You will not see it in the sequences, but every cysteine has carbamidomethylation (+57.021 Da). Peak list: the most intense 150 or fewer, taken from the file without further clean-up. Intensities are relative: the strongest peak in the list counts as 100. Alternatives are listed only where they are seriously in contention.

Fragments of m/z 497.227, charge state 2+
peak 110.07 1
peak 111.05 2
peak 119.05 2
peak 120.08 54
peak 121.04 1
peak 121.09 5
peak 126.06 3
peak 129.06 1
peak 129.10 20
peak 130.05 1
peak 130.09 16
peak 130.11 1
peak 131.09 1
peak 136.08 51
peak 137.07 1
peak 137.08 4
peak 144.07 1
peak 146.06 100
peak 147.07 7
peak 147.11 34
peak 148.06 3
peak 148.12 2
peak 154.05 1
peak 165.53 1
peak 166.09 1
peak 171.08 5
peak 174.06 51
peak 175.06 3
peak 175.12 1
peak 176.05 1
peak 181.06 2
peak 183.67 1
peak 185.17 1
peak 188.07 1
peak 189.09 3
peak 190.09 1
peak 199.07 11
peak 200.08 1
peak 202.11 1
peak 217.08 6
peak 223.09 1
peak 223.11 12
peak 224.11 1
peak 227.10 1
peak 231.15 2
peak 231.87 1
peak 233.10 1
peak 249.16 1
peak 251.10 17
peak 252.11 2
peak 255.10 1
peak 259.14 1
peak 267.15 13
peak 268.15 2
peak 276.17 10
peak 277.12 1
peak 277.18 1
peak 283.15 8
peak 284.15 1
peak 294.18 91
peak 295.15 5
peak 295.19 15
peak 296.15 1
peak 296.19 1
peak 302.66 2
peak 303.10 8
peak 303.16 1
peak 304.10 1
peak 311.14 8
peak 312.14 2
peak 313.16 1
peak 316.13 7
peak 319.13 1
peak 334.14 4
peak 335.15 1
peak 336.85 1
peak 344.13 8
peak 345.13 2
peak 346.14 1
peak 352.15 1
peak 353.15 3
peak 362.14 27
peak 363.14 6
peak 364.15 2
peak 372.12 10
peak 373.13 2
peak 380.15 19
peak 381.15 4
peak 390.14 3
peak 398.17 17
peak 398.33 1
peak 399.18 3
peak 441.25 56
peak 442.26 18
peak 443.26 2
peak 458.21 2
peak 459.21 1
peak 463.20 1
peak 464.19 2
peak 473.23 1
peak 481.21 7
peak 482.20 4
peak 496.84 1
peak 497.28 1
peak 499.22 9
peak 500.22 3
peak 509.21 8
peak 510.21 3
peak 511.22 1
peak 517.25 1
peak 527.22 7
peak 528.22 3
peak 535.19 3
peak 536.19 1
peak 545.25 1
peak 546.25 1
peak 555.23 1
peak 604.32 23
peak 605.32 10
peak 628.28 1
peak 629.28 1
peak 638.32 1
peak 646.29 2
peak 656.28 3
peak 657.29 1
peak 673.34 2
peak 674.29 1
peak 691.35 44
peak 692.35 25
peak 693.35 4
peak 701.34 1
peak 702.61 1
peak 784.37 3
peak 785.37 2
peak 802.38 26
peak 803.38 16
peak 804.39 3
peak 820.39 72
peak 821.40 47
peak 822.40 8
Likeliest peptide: (+42.01)-MESYFFK [confident, 99%]
Mods: acetylation on the N-terminus
Elemental formula: C48H64N8O13S
Calculated mass: 992.4314 Da
Share of listed intensity explained: 90%
Cleavages seen: 6 of 6
Organism: Homo sapiens
Stretches of unproven order: none
Ions assigned: 120.08 is imm(F), 121.09 is imm(F) isotope, 129.10 is y1-H2O, 130.09 is y1-NH3, 130.11 is y1-H2O isotope, 131.09 is y1-NH3 isotope, 136.08 is imm(Y), 137.08 is imm(Y) isotope, 146.06 is a1, 147.07 is a1 isotope, 147.11 is y1, 148.12 is y1 isotope, 174.06 is b1, 175.06 is b1 isotope, 189.09 is int(ES-CO), 199.07 is int(ES-H2O), 200.08 is int(ES-H2O) isotope, 217.08 is int(ES), 223.11 is int(SY-CO), 224.11 is int(SY-CO) isotope, 251.10 is int(SY), 252.11 is int(SY) isotope, 267.15 is int(FF-CO), 268.15 is int(FF-CO) isotope, 276.17 is y2-H2O, 277.18 is y2-H2O isotope, 283.15 is int(YF-CO), 284.15 is int(YF-CO) isotope, 294.18 is y2, 295.15 is int(FF), 295.19 is y2 isotope, 296.15 is int(FF) isotope, 296.19 is y2 2nd isotope, 302.66 is y4++, 303.10 is b2, 303.16 is y4++ isotope, 304.10 is b2 isotope, 311.14 is int(YF), 312.14 is int(YF) isotope, 362.14 is a3, 363.14 is a3 isotope, 372.12 is b3-H2O, 373.13 is b3-H2O isotope, 380.15 is int(ESY), 381.15 is int(ESY) isotope, 390.14 is b3, 398.17 is int(SYF), 399.18 is int(SYF) isotope, 441.25 is y3, 442.26 is y3 isotope, 443.26 is y3 2nd isotope, 458.21 is int(YFF), 459.21 is int(YFF) isotope, 527.22 is int(ESYF), 528.22 is int(ESYF) isotope, 535.19 is b4-H2O, 536.19 is b4-H2O isotope, 604.32 is y4, 605.32 is y4 isotope, 673.34 is y5-H2O, 691.35 is y5, 692.35 is y5 isotope, 693.35 is y5 2nd isotope, 802.38 is y6-H2O, 803.38 is y6-H2O isotope, 804.39 is y6-H2O 2nd isotope, 820.39 is y6, 821.40 is y6 isotope, 822.40 is y6 2nd isotope

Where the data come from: This sample is of Homo sapiens origin. Precursors were fragmented using HCD.